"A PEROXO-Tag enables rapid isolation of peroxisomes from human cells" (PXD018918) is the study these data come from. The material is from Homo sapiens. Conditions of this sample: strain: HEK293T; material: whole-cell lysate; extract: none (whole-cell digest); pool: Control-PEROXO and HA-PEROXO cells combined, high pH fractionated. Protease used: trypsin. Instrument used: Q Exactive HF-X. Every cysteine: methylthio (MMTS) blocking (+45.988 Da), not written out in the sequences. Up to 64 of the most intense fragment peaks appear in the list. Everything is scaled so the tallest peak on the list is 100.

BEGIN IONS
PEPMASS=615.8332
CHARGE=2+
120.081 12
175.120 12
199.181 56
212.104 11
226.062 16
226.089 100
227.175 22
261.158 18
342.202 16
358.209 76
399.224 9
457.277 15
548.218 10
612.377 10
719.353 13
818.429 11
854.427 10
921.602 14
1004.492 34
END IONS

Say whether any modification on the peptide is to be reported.
No, none.

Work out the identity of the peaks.
261.16 y2 +NK | 358.21 y3 +P | 457.28 y4 +V | 719.35 y6 +CL | 818.43 y7 +V | 1004.49 y9 +DA | 227.18 b2 +LL | 342.20 b3 +D | 199.18 a2 | 212.10 internal PN | 399.22 internal LDAV

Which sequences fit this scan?
1) LLDAVCLVPNK 99%

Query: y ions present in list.
y2, y3, y4, y6, y7 and y9.

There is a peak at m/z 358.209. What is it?
The peak at m/z 358.209 is the ion y3, which here means the last 3 residues (PNK), charge 1+.

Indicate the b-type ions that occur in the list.
b2 and b3.

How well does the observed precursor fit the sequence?
Theoretical m/z = 615.8329, thus error = +0.5 ppm.